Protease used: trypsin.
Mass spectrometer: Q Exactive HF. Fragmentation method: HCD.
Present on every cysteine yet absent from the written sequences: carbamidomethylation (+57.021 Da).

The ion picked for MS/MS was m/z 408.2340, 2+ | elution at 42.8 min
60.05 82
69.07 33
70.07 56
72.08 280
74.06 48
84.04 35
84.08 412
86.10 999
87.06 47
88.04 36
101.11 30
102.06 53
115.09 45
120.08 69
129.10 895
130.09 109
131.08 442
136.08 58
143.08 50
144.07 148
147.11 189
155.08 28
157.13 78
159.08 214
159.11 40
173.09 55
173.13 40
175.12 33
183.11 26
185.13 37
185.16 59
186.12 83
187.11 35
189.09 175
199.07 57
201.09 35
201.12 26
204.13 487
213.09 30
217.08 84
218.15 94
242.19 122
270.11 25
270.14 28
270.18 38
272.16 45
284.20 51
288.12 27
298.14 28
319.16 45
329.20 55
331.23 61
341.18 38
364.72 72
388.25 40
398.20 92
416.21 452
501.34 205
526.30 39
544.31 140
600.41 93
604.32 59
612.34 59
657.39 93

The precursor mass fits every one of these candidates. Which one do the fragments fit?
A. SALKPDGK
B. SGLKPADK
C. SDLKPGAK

Option A, SALKPDGK. Matched b and y ion counts: 11 for A, 2 for B and 3 for C.

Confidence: confident, 99%
Annotated peaks: 60.05 [a1], 70.07 [imm(P)], 84.08 [imm(K-17)], 86.10 [imm(L/I)], 88.04 [imm(D)], 101.11 [imm(K)], 129.10 [y1-18], 130.09 [y1-17], 131.08 [a2], 147.11 [y1], 157.13 [internal-AL-28], 159.08 [b2], 185.13 [internal-AL], 186.12 [y2-18], 187.11 [y2-17], 204.13 [y2], 213.09 [internal-PD], 242.19 [internal-LK], 270.11 [internal-PDG], 272.16 [b3], 319.16 [y3], 329.20 [y6^2], 341.18 [internal-KPD], 364.72 [y7^2], 398.20 [y4-18], 416.21 [y4], 526.30 [y5-18], 544.31 [y5], 612.34 [b6], 657.39 [y6]